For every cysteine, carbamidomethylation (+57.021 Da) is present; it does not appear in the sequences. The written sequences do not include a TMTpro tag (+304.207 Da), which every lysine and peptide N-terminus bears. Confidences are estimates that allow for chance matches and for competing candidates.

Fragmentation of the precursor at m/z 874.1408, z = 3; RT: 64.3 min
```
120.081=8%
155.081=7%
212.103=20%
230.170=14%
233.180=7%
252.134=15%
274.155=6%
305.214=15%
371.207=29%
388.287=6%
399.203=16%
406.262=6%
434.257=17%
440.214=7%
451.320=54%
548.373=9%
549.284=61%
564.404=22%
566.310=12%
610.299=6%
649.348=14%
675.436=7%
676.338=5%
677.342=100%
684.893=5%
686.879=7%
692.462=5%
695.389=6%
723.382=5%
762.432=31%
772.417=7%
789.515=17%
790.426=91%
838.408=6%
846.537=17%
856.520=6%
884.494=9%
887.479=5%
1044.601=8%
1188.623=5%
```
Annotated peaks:
- y1, 451.32
- y2, 564.40
- y3, 692.46
- y4, 789.52
- y5, 846.54
- b1, 434.26
- b2, 549.28
- b3, 677.34
- b4, 790.43
- b5, 887.48
- b8, 1188.62
- y3-NH3, 675.44
- y7-CH4SO, 1044.60
- b4-H2O, 772.42
- a1, 406.26
- a3, 649.35
- a4, 762.43
- int. PG, 155.08
- int. PN, 212.10
- int. PPG, 252.13
- int. PPGF, 399.20
- int. PNID, 440.21
- int. PPGFPN, 610.30
- imm F, 120.08
- cleaved tag, 305.21
Assignment: EDQLPPGFPNIDM[Oxidation]GPQLK
Estimated probability: 90%
Alternatives: none found
Formula: C105[13C]14H188N24[15N]4O35S; Calculated mass: 2619.3864 Da; Precursor error: +5.4 ppm; Intensity explained: 81%; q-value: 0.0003; Precursor neutral mass: 2619.401 Da; Residues whose order the peaks leave open: P6-F8, P9-M13

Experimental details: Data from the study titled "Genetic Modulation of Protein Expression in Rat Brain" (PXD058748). Sample source (organism): Rattus norvegicus. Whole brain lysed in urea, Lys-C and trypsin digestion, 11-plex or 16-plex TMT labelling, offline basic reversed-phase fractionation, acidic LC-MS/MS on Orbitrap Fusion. Enzymatic digestion was performed using trypsin. Mass spectrometer Orbitrap Fusion, fragmentation HCD.